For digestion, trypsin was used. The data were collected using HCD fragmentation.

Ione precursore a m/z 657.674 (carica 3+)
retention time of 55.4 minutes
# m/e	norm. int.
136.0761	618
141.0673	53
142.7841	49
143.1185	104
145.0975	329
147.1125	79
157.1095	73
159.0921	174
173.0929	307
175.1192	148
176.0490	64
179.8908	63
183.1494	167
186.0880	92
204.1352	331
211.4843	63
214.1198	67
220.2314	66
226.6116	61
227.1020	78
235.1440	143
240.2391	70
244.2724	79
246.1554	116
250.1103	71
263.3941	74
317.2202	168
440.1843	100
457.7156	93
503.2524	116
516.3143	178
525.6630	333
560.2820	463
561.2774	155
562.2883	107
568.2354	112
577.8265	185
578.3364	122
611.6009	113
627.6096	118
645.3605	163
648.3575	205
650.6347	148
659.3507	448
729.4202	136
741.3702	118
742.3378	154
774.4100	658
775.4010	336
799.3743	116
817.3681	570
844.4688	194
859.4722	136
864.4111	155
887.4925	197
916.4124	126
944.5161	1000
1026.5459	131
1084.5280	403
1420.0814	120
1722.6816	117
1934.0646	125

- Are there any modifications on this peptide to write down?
  None.

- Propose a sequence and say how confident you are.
  TAGQKDSEPLGIEEAQIGK
Assignment confidence: near certain
Alternatives: none close

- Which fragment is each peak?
  * 147.1125 = y1
* 204.1352 = y2
* 317.2202 = y3
* 516.3143 = y5
* 645.3605 = y6
* 774.4100 = y7
* 887.4925 = y8
* 944.5161 = y9
* 577.8265 = y11^2
* 173.0929 = b2
* 817.3681 = b8
* 457.7156 = b9^2
* 1084.5280 = b11
* 145.0975 = a2

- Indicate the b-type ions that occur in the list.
  b2, b8, b9 and b11.